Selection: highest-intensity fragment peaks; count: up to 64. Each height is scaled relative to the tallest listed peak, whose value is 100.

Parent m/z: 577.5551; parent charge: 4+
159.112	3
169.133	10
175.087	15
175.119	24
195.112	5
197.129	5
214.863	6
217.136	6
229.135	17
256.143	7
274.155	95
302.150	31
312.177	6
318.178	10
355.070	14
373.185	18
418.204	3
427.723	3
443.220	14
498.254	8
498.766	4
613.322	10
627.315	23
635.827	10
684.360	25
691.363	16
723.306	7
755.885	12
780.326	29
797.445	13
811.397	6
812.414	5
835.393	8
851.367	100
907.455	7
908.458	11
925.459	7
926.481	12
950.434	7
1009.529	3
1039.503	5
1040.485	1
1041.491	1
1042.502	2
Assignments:
  175.119 y1
  312.177 y2
  373.185 b3
  427.723 b7++
  443.220 y3
  627.315 b11++
  684.360 y5
  691.363 b12++
  755.885 b13++
  797.445 y6
  908.458 b8-NH3
  926.481 y7
Possible peptides:
1. RTDEPVRAEQAKEIQLMHR, 0.99
Formula: C96H163N33O31S; Mass error: -0.0 ppm; Matched intensity: 28%; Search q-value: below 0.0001; Neutral mass: 2306.191 Da; Residues whose order the peaks leave open: R1-D3, E4-R7, A8-A11, Q15-L16

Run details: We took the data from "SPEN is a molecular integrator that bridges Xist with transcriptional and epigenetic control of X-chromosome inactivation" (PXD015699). The sample was prepared from Mus musculus. Recorded for this sample: material: nuclear extract; extract: GFP-trap immunoprecipitate. The sample was digested using trypsin. Acquisition: HCD on Q Exactive HF-X.